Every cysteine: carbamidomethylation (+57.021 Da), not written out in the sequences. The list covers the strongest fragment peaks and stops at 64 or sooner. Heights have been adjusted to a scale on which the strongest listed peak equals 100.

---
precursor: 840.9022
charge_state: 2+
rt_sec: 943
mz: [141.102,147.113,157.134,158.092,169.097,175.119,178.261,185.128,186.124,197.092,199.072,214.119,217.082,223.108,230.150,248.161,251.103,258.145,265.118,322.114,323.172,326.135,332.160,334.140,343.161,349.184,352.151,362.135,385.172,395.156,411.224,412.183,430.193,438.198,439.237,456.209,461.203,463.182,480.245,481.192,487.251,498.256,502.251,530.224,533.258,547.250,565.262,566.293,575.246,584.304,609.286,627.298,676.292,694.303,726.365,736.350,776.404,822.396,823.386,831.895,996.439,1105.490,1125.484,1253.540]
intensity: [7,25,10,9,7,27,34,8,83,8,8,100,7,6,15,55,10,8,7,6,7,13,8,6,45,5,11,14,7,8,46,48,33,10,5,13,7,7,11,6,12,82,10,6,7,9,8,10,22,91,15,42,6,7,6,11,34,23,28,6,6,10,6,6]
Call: ALSRQEM(+31.99)QEVQSSR, probability 0.40
Measured neutral mass: 1679.790 Da
Marked peaks:
175.119  y1
157.134  a2
1105.490  b9
158.092  y1-NH3
332.160  y3-NH3
185.128  b2
996.439  y8
1253.540  y10
831.895  precursor-H2O^2
1125.484  y9
349.184  y3

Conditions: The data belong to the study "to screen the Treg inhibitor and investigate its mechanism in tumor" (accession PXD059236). Taxonomy: Homo sapiens. The sample: strain: HEK293T expressing RUNX1-Clu-Myc; genotype: overexpression of RUNX1-Clu-Myc; treatment: MG132 then Lanatoside C; dose: MG132 5 µM; time: MG132 1 h, then Lanatoside C 6 h. The digesting enzyme was trypsin. The mass spectrometer used was Orbitrap Fusion Lumos, with HCD as the fragmentation method.